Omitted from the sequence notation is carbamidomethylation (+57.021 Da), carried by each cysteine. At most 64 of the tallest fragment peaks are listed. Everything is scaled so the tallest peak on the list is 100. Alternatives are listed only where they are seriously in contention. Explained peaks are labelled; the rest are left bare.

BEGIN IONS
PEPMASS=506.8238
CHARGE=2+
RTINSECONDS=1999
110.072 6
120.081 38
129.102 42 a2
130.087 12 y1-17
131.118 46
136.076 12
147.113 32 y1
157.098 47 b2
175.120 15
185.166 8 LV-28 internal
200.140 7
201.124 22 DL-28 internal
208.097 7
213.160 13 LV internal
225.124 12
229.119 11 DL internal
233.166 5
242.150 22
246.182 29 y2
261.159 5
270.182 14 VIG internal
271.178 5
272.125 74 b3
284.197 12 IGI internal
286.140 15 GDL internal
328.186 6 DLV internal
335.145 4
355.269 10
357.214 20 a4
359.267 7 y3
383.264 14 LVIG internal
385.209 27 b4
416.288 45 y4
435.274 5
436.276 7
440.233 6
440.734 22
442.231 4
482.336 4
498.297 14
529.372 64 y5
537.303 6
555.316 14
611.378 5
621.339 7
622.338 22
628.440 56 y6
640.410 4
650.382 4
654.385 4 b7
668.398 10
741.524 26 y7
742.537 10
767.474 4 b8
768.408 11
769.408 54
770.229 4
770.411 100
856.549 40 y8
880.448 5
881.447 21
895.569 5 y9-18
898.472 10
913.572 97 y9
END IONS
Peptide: VGDLVIGIVK - 99%
Chemical formula: C47H85N11O13
Calculated monoisotopic mass: 1011.6328 Da
Intensity explained: 58%
Order not shown by the fragments: none

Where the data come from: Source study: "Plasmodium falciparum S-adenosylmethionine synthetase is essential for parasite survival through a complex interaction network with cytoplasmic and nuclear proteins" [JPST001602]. Conditions of this sample: organism: Plasmodium falciparum; strain: NF54; extract: streptavidin pull-down of biotinylated proteins; method: nanoLC-MS/MS Orbitrap Exploris 480 DDA positive mode. Enzyme used for proteolysis: trypsin. Fragmentation was carried out by HCD.